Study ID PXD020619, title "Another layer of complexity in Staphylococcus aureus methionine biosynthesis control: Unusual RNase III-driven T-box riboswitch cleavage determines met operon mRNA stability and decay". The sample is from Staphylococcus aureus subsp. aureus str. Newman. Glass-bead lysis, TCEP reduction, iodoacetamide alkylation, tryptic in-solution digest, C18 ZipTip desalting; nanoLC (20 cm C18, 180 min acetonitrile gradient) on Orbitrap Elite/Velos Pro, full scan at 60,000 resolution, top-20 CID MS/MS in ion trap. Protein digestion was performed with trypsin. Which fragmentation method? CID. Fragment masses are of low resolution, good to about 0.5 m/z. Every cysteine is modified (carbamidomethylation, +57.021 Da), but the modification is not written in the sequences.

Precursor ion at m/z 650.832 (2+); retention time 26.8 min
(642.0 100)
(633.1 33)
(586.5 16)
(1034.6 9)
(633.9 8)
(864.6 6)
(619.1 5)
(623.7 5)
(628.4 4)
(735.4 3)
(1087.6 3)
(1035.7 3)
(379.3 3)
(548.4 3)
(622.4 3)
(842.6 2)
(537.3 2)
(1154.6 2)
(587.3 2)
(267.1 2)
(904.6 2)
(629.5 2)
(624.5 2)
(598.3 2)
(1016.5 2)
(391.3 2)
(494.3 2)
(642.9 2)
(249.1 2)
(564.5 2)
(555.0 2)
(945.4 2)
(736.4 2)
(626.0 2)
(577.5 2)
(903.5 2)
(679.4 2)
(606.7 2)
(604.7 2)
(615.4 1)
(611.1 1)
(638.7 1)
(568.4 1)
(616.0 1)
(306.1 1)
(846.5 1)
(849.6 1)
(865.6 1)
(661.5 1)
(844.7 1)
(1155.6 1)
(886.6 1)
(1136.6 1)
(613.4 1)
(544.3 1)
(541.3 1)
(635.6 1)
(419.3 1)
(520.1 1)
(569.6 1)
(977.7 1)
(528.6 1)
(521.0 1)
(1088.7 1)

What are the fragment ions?
379.3,y3 +TMK
622.4,y5 +KD
735.4,y6 +I
864.6,y7 +E
1034.6,y9 +GI
586.5,y10 2+ +H
267.1,b2 +EH
548.4,b5-H2O
904.6,b8-H2O
642.0,prec-H2O 2+
736.4,y6 isotope
865.6,y7 isotope
1035.7,y9 isotope

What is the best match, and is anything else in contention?
EHGIEIKDTMK
Confidence: 99%